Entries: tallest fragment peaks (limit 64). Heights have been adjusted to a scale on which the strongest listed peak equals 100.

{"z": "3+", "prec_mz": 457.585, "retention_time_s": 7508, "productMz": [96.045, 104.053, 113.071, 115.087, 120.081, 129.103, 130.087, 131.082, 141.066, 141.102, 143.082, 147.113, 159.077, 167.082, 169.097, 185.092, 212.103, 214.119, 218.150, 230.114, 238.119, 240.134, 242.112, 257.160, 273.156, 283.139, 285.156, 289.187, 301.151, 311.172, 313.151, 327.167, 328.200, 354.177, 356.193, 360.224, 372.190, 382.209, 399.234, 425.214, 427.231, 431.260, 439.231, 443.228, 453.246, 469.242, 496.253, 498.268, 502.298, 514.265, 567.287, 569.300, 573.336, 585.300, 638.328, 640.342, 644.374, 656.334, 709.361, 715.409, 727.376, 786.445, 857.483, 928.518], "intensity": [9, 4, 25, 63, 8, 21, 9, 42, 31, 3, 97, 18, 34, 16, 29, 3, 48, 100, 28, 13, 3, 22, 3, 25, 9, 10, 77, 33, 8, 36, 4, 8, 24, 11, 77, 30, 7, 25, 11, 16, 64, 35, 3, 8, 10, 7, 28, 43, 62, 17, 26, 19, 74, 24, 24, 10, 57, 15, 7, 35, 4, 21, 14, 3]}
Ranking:
1. [Carbamyl]-KQERAAAAAAAAAK 90%
Calculated monoisotopic mass: 1369.7426 Da
From protein: Paired mesoderm homeobox protein 2B (PHOX2B, Q99453)
Protein positions: 155-168
Taxon: Homo sapiens
Observed mass: 1369.733 Da
Peak labels: y1-H2O (129.10), y1-NH3 (130.09), y1 (147.11), int AAA (214.12), y2 (218.15), b2-NH3 (283.14), int AAAA (285.16), y3 (289.19), y4 (360.22), y5 (431.26), y6 (502.30), y7 (573.34), y8 (644.37), y9 (715.41), y10 (786.45)

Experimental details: Species of origin: Homo sapiens. Experimental condition: material: cell line; strain: OVSAHO. Digest: trypsin. Tandem mass spectra were obtained by HCD.